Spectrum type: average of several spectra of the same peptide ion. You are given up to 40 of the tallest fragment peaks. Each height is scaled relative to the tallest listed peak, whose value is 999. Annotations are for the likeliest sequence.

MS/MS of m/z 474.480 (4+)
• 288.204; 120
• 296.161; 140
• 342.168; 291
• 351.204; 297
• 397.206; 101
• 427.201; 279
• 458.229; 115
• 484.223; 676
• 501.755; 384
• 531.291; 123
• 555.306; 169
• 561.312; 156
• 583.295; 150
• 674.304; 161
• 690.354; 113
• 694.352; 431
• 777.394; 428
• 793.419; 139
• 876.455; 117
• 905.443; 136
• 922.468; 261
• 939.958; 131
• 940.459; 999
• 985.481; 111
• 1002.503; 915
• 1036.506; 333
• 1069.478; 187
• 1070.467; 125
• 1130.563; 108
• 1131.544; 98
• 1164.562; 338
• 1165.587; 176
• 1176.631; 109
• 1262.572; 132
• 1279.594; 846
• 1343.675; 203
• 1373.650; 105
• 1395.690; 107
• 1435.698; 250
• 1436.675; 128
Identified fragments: 288.204: y2, 296.161: b3-NH3, 531.291: y4, 694.352: y5, 793.419: y6, 905.443: y7-NH3, 922.468: y7, 1036.506: y8, 1164.562: y10, 1262.572: y11-NH3, 1279.594: y11, 1435.698: y13
Leading candidate: QIAM(ox)GVDGANEVYNEIR [very strong]
PTMs: oxidation on M4
Elemental formula: C79H127N23O29S
From protein: Outer membrane lipoprotein DolP (dolP, P64596)
Protein positions: 96-112
Organism: Escherichia coli

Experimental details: The sample under study is from Escherichia coli. MS2 fragmentation method: HCD.